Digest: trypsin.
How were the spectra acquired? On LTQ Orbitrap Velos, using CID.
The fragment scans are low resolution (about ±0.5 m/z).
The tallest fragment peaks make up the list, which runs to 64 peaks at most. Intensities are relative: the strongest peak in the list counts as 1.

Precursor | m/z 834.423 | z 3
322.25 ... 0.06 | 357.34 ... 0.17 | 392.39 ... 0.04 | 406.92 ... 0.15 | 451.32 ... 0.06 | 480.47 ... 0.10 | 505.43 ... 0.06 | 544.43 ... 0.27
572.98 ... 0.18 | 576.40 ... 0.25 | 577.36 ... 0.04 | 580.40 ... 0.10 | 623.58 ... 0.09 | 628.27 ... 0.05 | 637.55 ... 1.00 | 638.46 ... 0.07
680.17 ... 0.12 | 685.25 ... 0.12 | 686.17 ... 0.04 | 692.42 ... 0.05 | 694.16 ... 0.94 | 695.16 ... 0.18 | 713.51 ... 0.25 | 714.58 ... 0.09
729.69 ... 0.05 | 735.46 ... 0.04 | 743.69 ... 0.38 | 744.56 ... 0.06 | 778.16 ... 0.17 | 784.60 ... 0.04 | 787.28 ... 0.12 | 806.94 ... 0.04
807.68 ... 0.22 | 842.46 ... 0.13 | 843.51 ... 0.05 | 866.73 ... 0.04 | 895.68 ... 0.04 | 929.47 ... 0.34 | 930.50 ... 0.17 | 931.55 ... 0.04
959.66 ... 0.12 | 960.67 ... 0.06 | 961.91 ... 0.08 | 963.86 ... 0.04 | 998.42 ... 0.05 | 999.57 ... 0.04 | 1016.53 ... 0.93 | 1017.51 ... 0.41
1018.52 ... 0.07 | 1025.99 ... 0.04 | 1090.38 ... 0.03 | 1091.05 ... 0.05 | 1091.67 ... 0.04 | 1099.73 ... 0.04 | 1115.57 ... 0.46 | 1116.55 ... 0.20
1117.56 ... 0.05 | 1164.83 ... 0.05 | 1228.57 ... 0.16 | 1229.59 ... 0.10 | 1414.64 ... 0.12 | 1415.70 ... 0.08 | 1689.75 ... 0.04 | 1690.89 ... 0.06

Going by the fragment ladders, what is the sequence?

The uncharged mass of the precursor at m/z 834.423 (3+) is 2500.247 Da.

Stepping through the y ions from the C-terminus, beginning from water plus a proton (19.018):
y2 322.25: +303.23 = possibly F + R, or M(+15.99) + R (order not shown)
y3 451.32: +129.07 = E
y4 580.40: +129.08 = E
y6 842.46: +262.06 = possibly D + F, or D + M(+15.99), or M + M, or V + Y (order not shown)
y7 929.47: +87.01 = S
y8 1016.53: +87.06 = S
y9 1115.57: +99.04 = V
y10 1228.57: +113.00 = L/I
y? 1414.64: +186.07 = possibly W, or A + D, or E + G, or S + V (order not shown)
y? 1689.75: +275.11 = possibly C(+57.02) + D, or F + Q, or M(+15.99) + Q (order not shown)
The gap from the last y ion to the whole peptide (MH+) is 811.50, which corresponds to residues not identified by this step

b ions read from the N-terminal end; the starting point is a proton (1.007):
b1 392.39: +391.38 = S with the terminal +304.21
b2 505.43: +113.04 = L/I
b3 576.40: +70.97 = A
b4 713.51: +137.11 = H
b6 959.66: +246.15 = possibly D + M, or F + V, or M(+15.99) + V (order not shown)

Across the two ladders, b 713.51 to the complement of y 1689.75: 99.00 = V
Across the two ladders, b 959.66 to the complement of y 1689.75: 147.15 = F
Across the two ladders, b 959.66 to the complement of y 1414.64: 127.96 = Q

That gives [iTRAQ8plex]-SLAHVFQ<186.07>LVSS<262.06>EE<303.23>; these steps do not settle the rest. L stands for leucine or isoleucine, which have the same mass.

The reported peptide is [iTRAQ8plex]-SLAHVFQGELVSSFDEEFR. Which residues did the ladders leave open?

GE weighs 186.064, for the gap of 186.07.
FD weighs 262.095, for the gap of 262.06.
FR weighs 303.170, for the gap of 303.23.
Calculated mass 2500.254 Da; observed 2500.247 Da.

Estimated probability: 99%
Peak labels: 322.25 [y2] | 451.32 [y3] | 580.40 [y4] | 842.46 [y6] | 929.47 [y7] | 1016.53 [y8] | 1115.57 [y9] | 1228.57 [y10] | 1414.64 [y12] | 1689.75 [y14] | 392.39 [b1] | 505.43 [b2] | 576.40 [b3] | 713.51 [b4] | 357.34 [b4^2] | 406.92 [b5^2] | 959.66 [b6] | 480.47 [b6^2] | 544.43 [b7^2] | 572.98 [b8^2] | 637.55 [b9^2] | 694.16 [b10^2] | 743.69 [b11^2] | 787.28 [b12^2] | 1025.99 [b16^2] | 998.42 [y8-H2O] | 778.16 [b12-H2O^2] | 784.60 [a5] | 685.25 [b10-H2O^2 or b10-NH3^2] | 577.36 [b3 13C] | 714.58 [b4 13C] | 843.51 [y6 13C] | 930.50 [y7 13C] | 960.67 [b6 13C] | 999.57 [y8-H2O 13C] | 1017.51 [y8 13C] | 1116.55 [y9 13C] | 1229.59 [y10 13C] | 1415.70 [y12 13C]